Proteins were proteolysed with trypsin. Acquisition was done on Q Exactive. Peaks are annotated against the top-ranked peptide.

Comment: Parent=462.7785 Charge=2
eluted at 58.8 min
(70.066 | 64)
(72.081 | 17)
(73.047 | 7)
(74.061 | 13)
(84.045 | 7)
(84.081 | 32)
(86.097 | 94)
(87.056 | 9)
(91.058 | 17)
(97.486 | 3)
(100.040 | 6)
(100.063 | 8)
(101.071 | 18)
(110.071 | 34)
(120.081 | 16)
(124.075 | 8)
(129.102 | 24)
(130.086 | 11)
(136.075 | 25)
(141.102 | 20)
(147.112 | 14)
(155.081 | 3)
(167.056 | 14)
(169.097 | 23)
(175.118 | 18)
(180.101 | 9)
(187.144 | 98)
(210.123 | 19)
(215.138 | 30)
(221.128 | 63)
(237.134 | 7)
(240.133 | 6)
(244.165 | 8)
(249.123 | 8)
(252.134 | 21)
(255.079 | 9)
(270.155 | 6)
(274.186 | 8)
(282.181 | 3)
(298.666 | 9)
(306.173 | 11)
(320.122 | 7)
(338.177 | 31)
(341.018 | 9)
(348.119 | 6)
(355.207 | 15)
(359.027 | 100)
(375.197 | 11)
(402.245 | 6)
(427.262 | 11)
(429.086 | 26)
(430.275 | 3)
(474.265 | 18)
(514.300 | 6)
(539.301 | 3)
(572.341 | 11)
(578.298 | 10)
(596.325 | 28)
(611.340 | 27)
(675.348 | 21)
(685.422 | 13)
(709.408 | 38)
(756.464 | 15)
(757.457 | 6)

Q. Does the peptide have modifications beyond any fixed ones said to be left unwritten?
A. No, none to report.

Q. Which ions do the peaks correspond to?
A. 147.112 (y1) | 244.165 (y2) | 572.341 (y5) | 685.422 (y6) | 756.464 (y7) | 427.262 (y8++) | 169.097 (b2) | 240.133 (b3) | 129.102 (y1-H2O) | 130.086 (y1-NH3) | 221.128 (y4-H2O++) | 141.102 (a2) | 282.181 (PAI internal) | 70.066 (immonium P) | 74.061 (immonium T) | 84.081 (immonium K-NH3) | 86.097 (immonium L/I) | 87.056 (immonium N)

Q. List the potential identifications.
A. APAIINTPK, secure